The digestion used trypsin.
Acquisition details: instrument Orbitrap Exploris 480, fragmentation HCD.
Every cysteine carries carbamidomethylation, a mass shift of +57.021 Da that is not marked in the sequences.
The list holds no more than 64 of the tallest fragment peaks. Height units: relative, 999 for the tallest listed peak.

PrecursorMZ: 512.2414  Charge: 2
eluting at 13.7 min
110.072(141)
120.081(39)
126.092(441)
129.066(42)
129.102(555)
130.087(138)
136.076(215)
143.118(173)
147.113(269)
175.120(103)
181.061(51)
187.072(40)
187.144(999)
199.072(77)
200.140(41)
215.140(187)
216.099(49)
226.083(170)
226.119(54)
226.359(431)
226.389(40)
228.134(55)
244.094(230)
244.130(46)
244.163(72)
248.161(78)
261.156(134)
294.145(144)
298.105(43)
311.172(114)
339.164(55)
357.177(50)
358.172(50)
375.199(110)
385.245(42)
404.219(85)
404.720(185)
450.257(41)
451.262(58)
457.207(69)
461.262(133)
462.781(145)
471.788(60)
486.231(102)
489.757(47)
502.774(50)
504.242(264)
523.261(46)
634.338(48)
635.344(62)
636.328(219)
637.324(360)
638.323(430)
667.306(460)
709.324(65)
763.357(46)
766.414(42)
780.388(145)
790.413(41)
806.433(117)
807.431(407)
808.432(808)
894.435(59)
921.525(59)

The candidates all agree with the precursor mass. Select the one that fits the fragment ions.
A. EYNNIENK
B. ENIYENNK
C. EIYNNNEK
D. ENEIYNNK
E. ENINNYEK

B
Count the b and y ions that match: 3 for A, 9 for B, 3 for C, 6 for D and 6 for E.

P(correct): 0.99
What each peak is: 129.102 (y1-H2O), 130.087 (y1-NH3), 136.076 (immonium Y), 147.113 (y1), 216.099 (a2), 226.083 (b2-H2O), 244.094 (b2), 244.130 (y2-NH3), 261.156 (y2), 339.164 (b3-H2O), 357.177 (b3), 358.172 (y3-NH3), 375.199 (y3), 486.231 (y4-H2O), 504.242 (y4), 667.306 (y5), 763.357 (y6-NH3), 780.388 (y6), 894.435 (y7)